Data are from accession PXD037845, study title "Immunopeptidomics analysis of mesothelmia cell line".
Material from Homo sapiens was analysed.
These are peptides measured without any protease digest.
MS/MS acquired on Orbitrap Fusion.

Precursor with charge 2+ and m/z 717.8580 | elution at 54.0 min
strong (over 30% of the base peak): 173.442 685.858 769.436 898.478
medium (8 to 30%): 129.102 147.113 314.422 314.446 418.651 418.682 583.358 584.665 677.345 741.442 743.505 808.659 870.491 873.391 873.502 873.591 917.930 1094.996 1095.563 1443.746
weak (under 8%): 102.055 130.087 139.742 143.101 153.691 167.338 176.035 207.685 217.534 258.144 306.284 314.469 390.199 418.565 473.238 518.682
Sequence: RILEAWEM[+15.9949]NEK (confidence 0.99)
Molecular formula: C62H99N17O20S
Share of listed intensity explained: 53%
Bond coverage: 5 of 10
Observed mass: 1433.701 Da
Order taken from the database: R1-A5, N9-E10
Interpreted peaks:
147.11: y1+
390.20: y3+
583.36: b5+
769.44: b6+
898.48: b7+
129.10: y1-H2O+
130.09: y1-NH3+
258.14: y2-H2O+
473.24: y4-CH4SO+
1095.56: b9-CH4SO+
741.44: a6+
685.86: precursor-CH4SO++
102.06: imm E